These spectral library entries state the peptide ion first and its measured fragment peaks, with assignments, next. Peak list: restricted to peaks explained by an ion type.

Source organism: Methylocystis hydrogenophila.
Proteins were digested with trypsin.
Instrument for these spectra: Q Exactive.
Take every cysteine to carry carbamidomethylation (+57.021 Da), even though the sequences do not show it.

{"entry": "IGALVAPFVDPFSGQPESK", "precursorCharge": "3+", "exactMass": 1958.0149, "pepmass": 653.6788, "mass_to_charge": [141.10, 147.11, 157.13, 169.10, 171.11, 185.13, 213.16, 217.13, 227.10, 234.14, 235.11, 242.15, 245.13, 316.16, 327.24, 341.22, 344.20, 355.23, 442.23, 454.30, 459.22, 460.24, 479.74, 488.74, 497.35, 517.24, 525.34, 622.40, 645.32, 717.85, 732.35, 753.37, 769.46, 879.42, 976.47, 983.55, 1091.50, 1190.56, 1191.57], "I": [6, 12, 6, 6, 28, 12, 12, 61, 6, 26, 15, 53, 42, 12, 21, 30, 16, 19, 7, 15, 61, 100, 5, 54, 13, 5, 19, 5, 40, 5, 94, 6, 17, 43, 92, 12, 31, 11, 11], "ann": ["internal AP-CO", "y1+", "internal AL-CO", "internal AP", "b2+", "internal AL", "internal LV", "internal PF-CO", "internal PE", "y2+", "internal FS", "b3+", "internal PF", "internal APF", "a4+", "internal GALV", "internal PFV", "b4+", "y4-H2O+", "b5+", "internal PFVD", "y4+", "y9-H2O++", "y9++", "a6+", "internal PFSGQ", "b6+", "b7+", "y6+", "y13++", "y7+", "y14++", "b8+", "y8+", "y9+", "b10+", "y10+", "y11+", "y11+ 13C"]}
Conf.: 0.99

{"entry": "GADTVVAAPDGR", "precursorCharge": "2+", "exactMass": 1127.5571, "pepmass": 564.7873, "mass_to_charge": [101.07, 129.07, 175.12, 232.14, 244.09, 327.13, 345.14, 347.17, 444.22, 515.26, 586.30], "I": [28, 30, 100, 80, 23, 46, 28, 26, 63, 26, 98], "ann": ["a2+", "b2+", "y1+", "y2+", "b3+", "b4-H2O+", "b4+", "y3+", "y4+", "y5+", "y6+"]}
Conf.: 0.99

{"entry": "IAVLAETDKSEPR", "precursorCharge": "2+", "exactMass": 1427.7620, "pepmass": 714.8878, "mass_to_charge": [143.12, 157.13, 171.11, 175.12, 185.13, 185.16, 201.09, 213.16, 255.14, 272.17, 284.20, 314.17, 355.23, 397.28, 401.21, 413.24, 416.71, 440.32, 468.32, 472.23, 481.23, 488.25, 507.75, 516.75, 564.29, 573.29, 597.36, 613.82, 616.34, 622.83, 649.34, 658.34, 705.88, 731.37, 813.44, 832.42, 943.45, 961.46, 1014.49, 1028.56, 1032.50, 1127.57, 1129.60, 1139.59, 1145.58, 1157.60, 1244.65, 1315.69], "I": [4, 23, 7, 7, 84, 8, 2, 9, 3, 86, 85, 4, 20, 10, 3, 3, 3, 3, 6, 3, 5, 13, 2, 21, 2, 52, 3, 4, 30, 49, 3, 28, 10, 17, 2, 38, 4, 54, 4, 3, 100, 4, 3, 8, 57, 18, 14, 4], "ann": ["internal AV-CO", "a2+", "internal AV", "y1+", "b2+", "internal VL-CO", "internal AE", "internal VL", "y2-NH3+", "y2+", "b3+", "internal LAE", "internal AVLA", "b4+", "y3+", "internal VLAE", "y7++", "a5+", "b5+", "y8-H2O++", "y8++", "y4+", "y9-H2O++", "y9++", "y10-H2O++", "y10++", "b6+", "y11-H2O++", "y5+", "y11++", "y12-H2O++", "y12++", "p-H2O++", "y6+", "b8+", "y7+", "y8-H2O+", "y8+", "y9-H2O+", "b10+", "y9+", "y10-H2O+", "a11+", "b11-H2O+", "y10+", "b11+", "y11+", "y12+"]}
Conf.: 0.99